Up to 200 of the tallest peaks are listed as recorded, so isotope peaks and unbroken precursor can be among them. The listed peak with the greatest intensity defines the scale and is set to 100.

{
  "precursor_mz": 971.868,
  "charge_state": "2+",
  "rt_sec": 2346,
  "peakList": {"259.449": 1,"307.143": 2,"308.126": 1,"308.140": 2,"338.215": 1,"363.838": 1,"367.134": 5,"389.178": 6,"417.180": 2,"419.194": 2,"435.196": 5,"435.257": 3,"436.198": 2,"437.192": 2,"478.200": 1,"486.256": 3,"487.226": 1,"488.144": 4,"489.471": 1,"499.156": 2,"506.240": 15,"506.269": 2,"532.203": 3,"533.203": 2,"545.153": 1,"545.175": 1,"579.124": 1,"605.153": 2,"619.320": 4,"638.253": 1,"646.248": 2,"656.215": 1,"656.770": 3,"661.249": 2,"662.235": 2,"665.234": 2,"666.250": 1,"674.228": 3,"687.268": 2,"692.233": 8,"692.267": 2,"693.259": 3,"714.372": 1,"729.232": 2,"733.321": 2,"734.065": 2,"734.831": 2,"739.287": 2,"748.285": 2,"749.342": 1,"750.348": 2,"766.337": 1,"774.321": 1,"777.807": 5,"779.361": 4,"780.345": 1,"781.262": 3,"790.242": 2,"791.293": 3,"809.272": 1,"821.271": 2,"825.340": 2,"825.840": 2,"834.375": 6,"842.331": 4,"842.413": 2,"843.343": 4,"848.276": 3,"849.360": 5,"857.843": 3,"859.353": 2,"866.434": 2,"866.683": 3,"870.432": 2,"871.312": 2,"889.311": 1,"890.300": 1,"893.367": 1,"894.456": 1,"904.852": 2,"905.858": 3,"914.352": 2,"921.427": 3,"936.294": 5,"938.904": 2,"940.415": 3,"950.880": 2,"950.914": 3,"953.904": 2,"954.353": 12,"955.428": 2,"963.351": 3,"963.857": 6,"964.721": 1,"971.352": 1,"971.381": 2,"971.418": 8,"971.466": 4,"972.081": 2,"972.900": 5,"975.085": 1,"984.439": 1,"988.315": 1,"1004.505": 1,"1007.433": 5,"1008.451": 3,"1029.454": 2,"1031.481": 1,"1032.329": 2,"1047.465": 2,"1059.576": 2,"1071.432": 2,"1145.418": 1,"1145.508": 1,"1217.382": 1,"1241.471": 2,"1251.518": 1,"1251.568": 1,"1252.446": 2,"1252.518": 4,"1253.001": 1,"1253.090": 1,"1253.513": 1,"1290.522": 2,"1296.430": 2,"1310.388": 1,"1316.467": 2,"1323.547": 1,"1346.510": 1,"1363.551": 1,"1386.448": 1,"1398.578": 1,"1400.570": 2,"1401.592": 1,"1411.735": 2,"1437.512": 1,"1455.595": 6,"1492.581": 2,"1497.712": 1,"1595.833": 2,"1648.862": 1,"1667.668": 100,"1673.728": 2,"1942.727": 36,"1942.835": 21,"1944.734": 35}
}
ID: DC(cam)PDGFDENNC(cam)IAQC(cam)K
Reliability: 0.99
Next best: nothing close
PTMs: carbamidomethylation on C2, carbamidomethylation on C11 and carbamidomethylation on C15
Formula: C76H115N23O31S3
Calculated monoisotopic mass: 1941.7291 Da
Cleavages seen: 11 of 15
Protein match: Low-density lipoprotein receptor-related protein 2-like (LOC116048902, A0A8C9XQ48)
What each peak is: y14 (1667.668); precursor (1942.727); y4 (506.240); b6 (692.233); y12 (1455.595); precursor-NH3 2+ isotope (963.857); b8 (936.294); y8 (1007.433); y3 (435.196); y6 (779.361); y5 (619.320); b4 (488.144); precursor-NH3 2+ (963.351); b6-H2O (674.228); y15-NH3 2+ (905.858); int PDGFD (532.203); y14-NH3 2+ (825.840); y3 isotope (436.198); int PDGFDE (661.249); y14-H2O 2+ (825.340); y15 2+ (914.352); b9-H2O (1032.329); y2 (307.143); b12 (1437.512); b5 (545.175); y10 (1251.518); y11 (1398.578)

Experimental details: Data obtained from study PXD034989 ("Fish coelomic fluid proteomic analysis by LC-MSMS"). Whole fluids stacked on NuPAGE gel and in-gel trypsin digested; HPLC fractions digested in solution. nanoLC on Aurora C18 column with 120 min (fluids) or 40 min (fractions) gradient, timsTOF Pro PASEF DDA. The digestion used trypsin. Spectrometer: timsTOF Pro.